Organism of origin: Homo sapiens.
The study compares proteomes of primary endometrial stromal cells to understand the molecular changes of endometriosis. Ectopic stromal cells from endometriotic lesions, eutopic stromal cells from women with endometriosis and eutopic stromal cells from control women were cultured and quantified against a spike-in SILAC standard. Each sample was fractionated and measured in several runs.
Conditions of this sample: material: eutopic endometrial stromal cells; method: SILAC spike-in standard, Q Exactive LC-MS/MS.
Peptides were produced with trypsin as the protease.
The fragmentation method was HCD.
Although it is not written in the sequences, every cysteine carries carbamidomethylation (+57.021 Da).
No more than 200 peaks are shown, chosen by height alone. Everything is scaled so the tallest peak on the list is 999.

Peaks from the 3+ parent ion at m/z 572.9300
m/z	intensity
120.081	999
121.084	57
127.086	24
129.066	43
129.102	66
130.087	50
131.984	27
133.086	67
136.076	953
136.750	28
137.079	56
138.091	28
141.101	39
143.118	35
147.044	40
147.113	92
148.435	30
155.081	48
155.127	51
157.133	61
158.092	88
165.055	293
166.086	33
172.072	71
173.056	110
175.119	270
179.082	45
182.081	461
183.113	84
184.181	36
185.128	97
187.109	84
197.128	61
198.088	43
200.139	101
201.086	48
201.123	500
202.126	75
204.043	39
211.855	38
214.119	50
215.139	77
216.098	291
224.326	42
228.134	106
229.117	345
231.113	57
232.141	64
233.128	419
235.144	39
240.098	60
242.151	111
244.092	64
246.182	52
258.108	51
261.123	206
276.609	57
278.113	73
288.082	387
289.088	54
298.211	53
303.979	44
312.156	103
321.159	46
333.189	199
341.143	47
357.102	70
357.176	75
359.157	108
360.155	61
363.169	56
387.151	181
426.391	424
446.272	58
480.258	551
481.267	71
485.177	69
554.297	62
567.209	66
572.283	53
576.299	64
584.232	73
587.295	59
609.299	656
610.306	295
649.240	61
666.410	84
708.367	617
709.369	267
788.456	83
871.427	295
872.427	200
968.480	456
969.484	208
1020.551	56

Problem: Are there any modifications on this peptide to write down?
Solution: Yes; deamidation on N1.

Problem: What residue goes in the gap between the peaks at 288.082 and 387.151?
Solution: The spacing comes out at 99.069. That corresponds to valine (V), residue mass 99.068.

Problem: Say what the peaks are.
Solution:
- 175.119: y(1) +R
- 232.141: y(2) +G
- 333.189: y(3) +T
- 480.258: y(4) +F
- 609.299: y(5) +E
- 708.367: y(6) +V
- 871.427: y(7) +Y
- 968.480: y(8) +P
- 173.056: b(2) +N(+0.98)G
- 288.082: b(3) +D
- 387.151: b(4) +V
- 158.092: y(1)-NH3
- 584.232: b(6)-H2O
- 359.157: a(4)
- 187.109: internal-VS
- 198.088: internal-SQ-H2O
- 201.123: internal-VE-CO
- 216.098: internal-SQ
- 229.117: internal-VE
- 233.128: internal-PY-CO
- 261.123: internal-PY
- 363.169: internal-SQF
- 120.081: imm. F
- 136.076: imm. Y
- 121.084: imm. F isotope
- 137.079: imm. Y isotope
- 202.126: internal-VE-CO isotope
- 289.088: b(3) isotope
- 610.306: y(5) isotope
- 709.369: y(6) isotope
- 872.427: y(7) isotope
- 969.484: y(8) isotope

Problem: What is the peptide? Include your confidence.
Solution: N(+0.98)GDVSQFPYVEFTGR
Match probability: 99%

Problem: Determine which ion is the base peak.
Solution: The peak at m/z 120.081 is assigned to imm. F, which represents the immonium ion of phenylalanine.